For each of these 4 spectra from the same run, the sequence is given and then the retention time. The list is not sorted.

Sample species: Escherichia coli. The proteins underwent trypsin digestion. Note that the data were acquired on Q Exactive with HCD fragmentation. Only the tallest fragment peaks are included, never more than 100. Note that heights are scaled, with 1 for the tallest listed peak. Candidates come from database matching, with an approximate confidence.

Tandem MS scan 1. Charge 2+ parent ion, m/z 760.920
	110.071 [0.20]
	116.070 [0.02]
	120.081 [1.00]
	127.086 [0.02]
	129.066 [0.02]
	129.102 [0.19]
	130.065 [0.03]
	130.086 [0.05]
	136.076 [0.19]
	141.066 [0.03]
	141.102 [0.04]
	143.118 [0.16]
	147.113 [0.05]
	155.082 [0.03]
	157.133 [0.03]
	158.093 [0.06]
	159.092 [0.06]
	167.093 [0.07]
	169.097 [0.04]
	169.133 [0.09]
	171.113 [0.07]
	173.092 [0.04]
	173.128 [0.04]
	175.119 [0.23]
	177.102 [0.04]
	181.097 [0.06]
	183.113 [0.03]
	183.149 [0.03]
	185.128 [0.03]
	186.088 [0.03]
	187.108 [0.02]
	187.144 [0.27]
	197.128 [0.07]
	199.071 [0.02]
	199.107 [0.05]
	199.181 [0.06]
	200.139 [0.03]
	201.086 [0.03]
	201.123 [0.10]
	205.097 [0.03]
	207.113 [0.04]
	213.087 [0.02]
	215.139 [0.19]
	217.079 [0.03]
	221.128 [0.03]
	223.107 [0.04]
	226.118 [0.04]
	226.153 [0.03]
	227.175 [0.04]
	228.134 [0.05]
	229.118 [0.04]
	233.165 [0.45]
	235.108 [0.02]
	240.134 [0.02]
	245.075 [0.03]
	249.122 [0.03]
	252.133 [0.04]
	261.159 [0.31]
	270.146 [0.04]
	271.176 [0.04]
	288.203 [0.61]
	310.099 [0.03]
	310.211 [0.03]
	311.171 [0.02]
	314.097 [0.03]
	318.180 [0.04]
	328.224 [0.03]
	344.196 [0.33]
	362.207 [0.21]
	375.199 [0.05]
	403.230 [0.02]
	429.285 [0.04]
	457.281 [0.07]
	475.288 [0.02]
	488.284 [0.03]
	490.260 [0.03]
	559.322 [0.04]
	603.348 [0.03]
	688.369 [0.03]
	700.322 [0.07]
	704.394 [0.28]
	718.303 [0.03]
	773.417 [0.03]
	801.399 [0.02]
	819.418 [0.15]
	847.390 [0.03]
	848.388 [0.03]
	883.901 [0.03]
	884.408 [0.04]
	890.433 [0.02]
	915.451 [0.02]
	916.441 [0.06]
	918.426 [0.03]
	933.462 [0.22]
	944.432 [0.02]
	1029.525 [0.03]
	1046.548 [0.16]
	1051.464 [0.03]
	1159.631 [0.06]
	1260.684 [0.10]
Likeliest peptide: FITIINN[+0.9840]TLSDIR, probability 99%
Fragment annotation: 120.081 [immonium F], 158.093 [y1-NH3], 173.128 [internal LS-CO], 175.119 [y1], 183.113 [internal LS-H2O], 187.144 [internal IT-CO], 197.128 [internal IT-H2O], 199.181 [internal II-CO], 200.139 [internal IN-CO], 201.123 [internal LS], 215.139 [internal IT], 227.175 [internal II], 228.134 [internal IN], 229.118 [internal DI], 233.165 [a2], 261.159 [b2], 271.176 [y2-NH3], 288.203 [y2], 310.211 [internal ITI-H2O], 328.224 [internal ITI], 344.196 [b3-H2O], 362.207 [b3], 403.230 [y3], 457.281 [b4-H2O], 475.288 [b4], 490.260 [y4], 603.348 [y5], 704.394 [y6], 819.418 [y7], 915.451 [y8-H2O], 916.441 [y8-NH3], 933.462 [y8], 1029.525 [y9-NH3], 1046.548 [y9], 1159.631 [y10], 1260.684 [y11]
tR = 72.4 min

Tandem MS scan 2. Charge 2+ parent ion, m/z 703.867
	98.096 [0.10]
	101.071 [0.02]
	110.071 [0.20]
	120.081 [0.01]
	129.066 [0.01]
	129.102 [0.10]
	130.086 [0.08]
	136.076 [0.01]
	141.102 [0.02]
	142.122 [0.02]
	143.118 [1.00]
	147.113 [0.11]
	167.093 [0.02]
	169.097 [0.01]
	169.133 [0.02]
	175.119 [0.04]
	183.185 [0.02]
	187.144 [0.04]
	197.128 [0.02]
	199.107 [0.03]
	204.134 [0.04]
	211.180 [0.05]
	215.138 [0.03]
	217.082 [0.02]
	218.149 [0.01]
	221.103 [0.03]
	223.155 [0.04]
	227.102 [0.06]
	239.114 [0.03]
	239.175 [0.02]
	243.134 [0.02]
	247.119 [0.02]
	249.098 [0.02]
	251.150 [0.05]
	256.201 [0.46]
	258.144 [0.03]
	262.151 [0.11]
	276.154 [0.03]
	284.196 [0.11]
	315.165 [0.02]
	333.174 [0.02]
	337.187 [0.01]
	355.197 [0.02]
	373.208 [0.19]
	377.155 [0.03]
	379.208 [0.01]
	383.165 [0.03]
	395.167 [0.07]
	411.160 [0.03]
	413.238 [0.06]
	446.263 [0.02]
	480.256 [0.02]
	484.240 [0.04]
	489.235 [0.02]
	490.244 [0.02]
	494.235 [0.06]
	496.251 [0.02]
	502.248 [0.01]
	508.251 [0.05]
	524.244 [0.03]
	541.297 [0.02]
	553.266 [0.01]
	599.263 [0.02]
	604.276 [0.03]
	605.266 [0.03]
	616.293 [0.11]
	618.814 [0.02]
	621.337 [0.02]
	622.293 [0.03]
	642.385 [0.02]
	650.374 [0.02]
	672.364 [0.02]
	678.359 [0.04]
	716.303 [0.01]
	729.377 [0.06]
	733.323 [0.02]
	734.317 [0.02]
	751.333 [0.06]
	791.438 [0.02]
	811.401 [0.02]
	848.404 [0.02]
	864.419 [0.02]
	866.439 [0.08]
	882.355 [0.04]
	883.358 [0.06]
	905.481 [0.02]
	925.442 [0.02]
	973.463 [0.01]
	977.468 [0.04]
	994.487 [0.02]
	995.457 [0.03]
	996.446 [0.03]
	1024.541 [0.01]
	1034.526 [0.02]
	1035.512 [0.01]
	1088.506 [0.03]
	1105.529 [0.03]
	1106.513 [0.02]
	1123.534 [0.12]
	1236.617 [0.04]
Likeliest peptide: [+57.0215]-IIEQHINEPEK, probability 90%
Fragment annotation: 101.071 [immonium Q], 110.071 [immonium H], 129.102 [y1-H2O], 130.086 [y1-NH3], 143.118 [a1], 147.113 [y1], 199.107 [internal EP-CO], 215.138 [internal IE-CO], 223.155 [internal HI-CO], 227.102 [internal EP], 243.134 [internal IE], 251.150 [internal HI], 256.201 [a2], 258.144 [y2-H2O], 276.154 [y2], 284.196 [b2], 355.197 [y3-H2O], 373.208 [y3], 377.155 [internal EQH-H2O], 379.208 [internal QHI], 395.167 [internal EQH], 413.238 [b3], 484.240 [y4-H2O], 489.235 [y8-NH3^2], 494.235 [internal HINE], 502.248 [y4], 508.251 [internal IEQH], 541.297 [b4], 553.266 [y9-H2O^2], 599.263 [y5-NH3], 616.293 [y5], 618.814 [y10^2], 678.359 [b5], 729.377 [y6], 791.438 [b6], 866.439 [y7], 905.481 [b7], 977.468 [y8-NH3], 994.487 [y8], 1034.526 [b8], 1105.529 [y9-H2O], 1106.513 [y9-NH3], 1123.534 [y9], 1236.617 [y10]
tR = 24.9 min

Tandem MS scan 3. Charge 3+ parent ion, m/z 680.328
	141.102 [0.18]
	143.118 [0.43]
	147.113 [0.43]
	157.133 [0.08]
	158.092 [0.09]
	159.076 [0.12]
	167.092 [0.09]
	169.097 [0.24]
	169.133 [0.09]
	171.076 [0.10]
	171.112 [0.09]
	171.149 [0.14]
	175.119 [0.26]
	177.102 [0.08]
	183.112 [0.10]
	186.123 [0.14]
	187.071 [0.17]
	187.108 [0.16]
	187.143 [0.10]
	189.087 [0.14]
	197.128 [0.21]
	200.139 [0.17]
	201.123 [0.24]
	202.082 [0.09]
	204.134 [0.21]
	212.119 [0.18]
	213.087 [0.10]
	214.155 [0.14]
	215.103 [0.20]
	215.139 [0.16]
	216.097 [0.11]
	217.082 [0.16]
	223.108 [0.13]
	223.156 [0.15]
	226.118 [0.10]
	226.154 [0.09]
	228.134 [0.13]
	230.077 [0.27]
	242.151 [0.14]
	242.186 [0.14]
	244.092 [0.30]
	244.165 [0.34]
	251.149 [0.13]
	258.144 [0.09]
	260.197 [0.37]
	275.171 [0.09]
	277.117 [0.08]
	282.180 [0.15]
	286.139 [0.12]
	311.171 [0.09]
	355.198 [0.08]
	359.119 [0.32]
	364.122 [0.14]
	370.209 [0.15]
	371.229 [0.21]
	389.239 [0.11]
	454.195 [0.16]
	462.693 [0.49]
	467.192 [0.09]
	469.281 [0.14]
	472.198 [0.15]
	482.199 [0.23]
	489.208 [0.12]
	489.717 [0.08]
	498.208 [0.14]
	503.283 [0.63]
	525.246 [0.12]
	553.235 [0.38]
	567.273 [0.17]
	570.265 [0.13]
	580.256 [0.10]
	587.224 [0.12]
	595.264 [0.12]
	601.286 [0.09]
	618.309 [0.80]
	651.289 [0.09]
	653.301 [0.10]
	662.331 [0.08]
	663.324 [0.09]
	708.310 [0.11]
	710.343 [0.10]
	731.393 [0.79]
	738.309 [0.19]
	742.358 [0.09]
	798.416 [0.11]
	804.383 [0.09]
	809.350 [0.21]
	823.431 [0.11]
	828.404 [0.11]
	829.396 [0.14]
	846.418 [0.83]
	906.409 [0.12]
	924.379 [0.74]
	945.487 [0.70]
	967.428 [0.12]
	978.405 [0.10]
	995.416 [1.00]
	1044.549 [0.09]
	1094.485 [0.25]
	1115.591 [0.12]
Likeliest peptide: SEQHAQGADAVVDLN[+0.9840]NELK, probability 95%
Fragment annotation: 143.118 [internal AV-CO], 147.113 [y1], 159.076 [internal AD-CO], 171.112 [internal AV], 187.071 [internal AD], 187.108 [internal VD-CO], 189.087 [a2], 202.082 [internal N[+0.9840]N-CO], 215.103 [internal VD], 216.097 [internal NE-CO], 217.082 [b2], 230.077 [internal N[+0.9840]N], 242.186 [y2-H2O], 244.092 [internal NE], 260.197 [y2], 286.139 [internal DAV], 359.119 [internal N[+0.9840]NE], 371.229 [y3-H2O], 389.239 [y3], 462.693 [b9^2], 482.199 [b4], 489.208 [b10-H2O^2], 498.208 [b10^2], 503.283 [y4], 553.235 [b5], 601.286 [y5-NH3], 618.309 [y5], 731.393 [y6], 738.309 [b7], 809.350 [b8], 828.404 [y7-H2O], 829.396 [y7-NH3], 846.418 [y7], 924.379 [b9], 945.487 [y8], 995.416 [b10], 1044.549 [y9], 1094.485 [b11], 1115.591 [y10]
tR = 40.1 min

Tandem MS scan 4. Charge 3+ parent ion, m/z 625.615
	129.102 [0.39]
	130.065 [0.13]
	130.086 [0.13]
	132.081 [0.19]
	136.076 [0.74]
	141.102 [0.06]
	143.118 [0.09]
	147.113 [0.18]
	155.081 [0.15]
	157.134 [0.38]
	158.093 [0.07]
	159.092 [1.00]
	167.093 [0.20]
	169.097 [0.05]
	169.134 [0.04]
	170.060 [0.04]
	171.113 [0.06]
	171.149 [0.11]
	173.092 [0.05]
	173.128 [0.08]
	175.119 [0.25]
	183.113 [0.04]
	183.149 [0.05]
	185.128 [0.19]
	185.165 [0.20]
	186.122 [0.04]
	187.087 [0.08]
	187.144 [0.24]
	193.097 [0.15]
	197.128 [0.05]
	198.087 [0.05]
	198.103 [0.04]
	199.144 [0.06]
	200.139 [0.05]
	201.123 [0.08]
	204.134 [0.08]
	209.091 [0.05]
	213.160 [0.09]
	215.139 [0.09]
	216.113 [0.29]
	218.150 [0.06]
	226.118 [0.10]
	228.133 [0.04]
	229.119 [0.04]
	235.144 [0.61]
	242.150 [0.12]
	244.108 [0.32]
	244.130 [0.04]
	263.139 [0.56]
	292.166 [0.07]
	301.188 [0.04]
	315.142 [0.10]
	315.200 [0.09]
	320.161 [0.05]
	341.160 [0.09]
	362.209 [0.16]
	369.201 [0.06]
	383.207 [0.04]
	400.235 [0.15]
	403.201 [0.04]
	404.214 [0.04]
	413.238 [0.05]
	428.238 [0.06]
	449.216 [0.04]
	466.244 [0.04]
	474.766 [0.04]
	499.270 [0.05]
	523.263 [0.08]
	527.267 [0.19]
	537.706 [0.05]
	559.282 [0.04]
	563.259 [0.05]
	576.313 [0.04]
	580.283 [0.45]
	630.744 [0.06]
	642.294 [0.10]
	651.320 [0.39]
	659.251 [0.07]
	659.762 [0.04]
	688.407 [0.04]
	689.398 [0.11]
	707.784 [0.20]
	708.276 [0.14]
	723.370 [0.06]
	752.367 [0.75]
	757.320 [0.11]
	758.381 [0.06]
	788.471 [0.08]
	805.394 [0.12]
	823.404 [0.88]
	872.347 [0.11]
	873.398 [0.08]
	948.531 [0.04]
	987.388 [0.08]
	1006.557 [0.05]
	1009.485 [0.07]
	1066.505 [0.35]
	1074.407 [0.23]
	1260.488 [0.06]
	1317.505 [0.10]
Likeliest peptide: YVVVPGWSDDDDSAH[+57.0215]R, probability 90%
Fragment annotation: 136.076 [immonium Y], 158.093 [y1-NH3], 159.092 [immonium W], 175.119 [y1], 235.144 [a2], 263.139 [b2], 341.160 [internal PGW], 362.209 [b3], 369.201 [y2], 527.267 [y4], 537.706 [y9^2], 630.744 [y10^2], 642.294 [y5], 659.251 [y11^2], 707.784 [y12^2], 757.320 [y6], 872.347 [y7], 1074.407 [y9], 1260.488 [y10], 1317.505 [y11]
tR = 46.3 min